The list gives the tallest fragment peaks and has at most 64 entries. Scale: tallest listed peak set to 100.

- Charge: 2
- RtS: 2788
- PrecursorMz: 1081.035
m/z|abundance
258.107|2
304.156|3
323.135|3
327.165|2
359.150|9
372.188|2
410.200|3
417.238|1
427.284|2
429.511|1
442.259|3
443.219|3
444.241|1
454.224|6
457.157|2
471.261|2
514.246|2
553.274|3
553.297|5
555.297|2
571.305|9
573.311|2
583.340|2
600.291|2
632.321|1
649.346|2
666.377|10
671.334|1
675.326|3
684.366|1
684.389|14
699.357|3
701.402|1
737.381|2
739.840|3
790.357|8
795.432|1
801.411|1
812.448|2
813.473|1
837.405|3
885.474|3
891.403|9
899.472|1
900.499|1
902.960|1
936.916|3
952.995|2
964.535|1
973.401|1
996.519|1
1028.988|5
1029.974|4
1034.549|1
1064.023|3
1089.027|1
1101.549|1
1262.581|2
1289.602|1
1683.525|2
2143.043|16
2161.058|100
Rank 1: EQTIVIQSNSGLTDEEIER
Reliability: 99%
Close rivals: none in contention
PTMs: none | Chemical formula: C89H149N25O37 | Explained intensity: 66% | Backbone bonds with an ion: 11 of 18 | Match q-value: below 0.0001 | Observed mass: 2160.055 Da | Order taken from the database: E1-Q2, I4-V5, N9-L12, E18-R19
Identified fragments:
- y2, 304.156
- y3, 417.238
- y5, 675.326
- y6, 790.357
- y7, 891.403
- y11, 1262.581
- b2, 258.107
- b3, 359.150
- b5, 571.305
- b6, 684.389
- b7, 812.448
- b8, 899.472
- b4-18, 454.224
- b5-18, 553.297
- b6-18, 666.377
- b7-17, 795.432
- p, 2161.058
- int. NSGL, 372.188
- int. IQSN, 443.219

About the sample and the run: The proteins had been digested by trypsin.